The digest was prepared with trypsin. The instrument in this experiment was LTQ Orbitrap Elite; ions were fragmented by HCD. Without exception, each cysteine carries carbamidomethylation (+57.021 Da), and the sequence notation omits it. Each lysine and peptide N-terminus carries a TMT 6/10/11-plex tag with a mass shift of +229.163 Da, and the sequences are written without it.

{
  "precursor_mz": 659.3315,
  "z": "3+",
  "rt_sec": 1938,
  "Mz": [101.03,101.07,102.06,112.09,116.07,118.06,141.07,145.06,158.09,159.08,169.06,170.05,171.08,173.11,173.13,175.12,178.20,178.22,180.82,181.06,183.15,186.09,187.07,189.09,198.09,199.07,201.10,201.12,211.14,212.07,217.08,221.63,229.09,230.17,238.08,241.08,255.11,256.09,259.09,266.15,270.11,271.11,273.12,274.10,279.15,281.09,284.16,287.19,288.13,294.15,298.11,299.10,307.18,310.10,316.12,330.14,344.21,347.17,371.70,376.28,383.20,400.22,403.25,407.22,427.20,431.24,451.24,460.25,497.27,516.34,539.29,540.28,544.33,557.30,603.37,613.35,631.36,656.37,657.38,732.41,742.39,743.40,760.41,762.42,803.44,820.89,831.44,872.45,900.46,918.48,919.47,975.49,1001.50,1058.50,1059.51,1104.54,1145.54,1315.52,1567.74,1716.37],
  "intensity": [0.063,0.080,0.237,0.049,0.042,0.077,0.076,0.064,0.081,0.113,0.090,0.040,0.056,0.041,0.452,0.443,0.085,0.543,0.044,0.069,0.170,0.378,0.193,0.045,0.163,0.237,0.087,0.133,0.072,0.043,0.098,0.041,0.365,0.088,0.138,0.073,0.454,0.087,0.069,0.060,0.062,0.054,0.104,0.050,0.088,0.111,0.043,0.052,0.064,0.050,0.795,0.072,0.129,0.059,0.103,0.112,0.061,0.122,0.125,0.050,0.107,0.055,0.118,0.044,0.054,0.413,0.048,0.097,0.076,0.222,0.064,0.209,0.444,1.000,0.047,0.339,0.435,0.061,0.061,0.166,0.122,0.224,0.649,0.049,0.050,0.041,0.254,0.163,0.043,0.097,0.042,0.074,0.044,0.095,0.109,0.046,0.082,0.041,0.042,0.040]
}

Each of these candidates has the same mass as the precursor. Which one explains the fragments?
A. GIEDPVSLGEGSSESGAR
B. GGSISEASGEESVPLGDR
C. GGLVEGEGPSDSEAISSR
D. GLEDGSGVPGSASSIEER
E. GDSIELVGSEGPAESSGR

B, GGSISEASGEESVPLGDR. Ion types: b and y; matched: 3 for A, 21 for B, 3 for C, 2 for D and 2 for E.

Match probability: 0.99
What each peak is: 102.06 immonium E; 112.09 immonium R-NH3; 141.07 int(AS-H2O); 145.06 int(GS); 158.09 y(1)-NH3; 159.08 int(AS); 169.06 int(GE-H2O); 173.13 int(SI-CO); 175.12 y(1); 183.15 int(PL-CO); 187.07 int(GE); 189.09 int(SE-CO); 199.07 int(SE-H2O); 201.12 int(SI); 211.14 int(PL); 217.08 int(SE); 230.17 tag ion; 241.08 int(EE-H2O); 256.09 int(SGE-H2O); 259.09 int(EE); 266.15 int(SVP-H2O); 273.12 y(2)-NH3; 274.10 int(SGE); 279.15 y(5)(2+); 284.16 int(SVP); 287.19 b(1); 330.14 y(3)-NH3; 344.21 b(2); 347.17 y(3); 403.25 a(3); 431.24 b(3); 460.25 y(4); 516.34 a(4); 539.29 y(5)-H2O; 540.28 y(5)-NH3; 544.33 b(4); 557.30 y(5); 613.35 b(5)-H2O; 631.36 b(5); 656.37 y(6); 732.41 a(6); 742.39 b(6)-H2O; 743.40 y(7); 760.41 b(6); 803.44 a(7); 831.44 b(7); 872.45 y(8); 900.46 b(8)-H2O; 918.48 b(8); 975.49 b(9); 1001.50 y(9); 1058.50 y(10); 1059.51 y(10) M+1; 1104.54 b(10); 1145.54 y(11)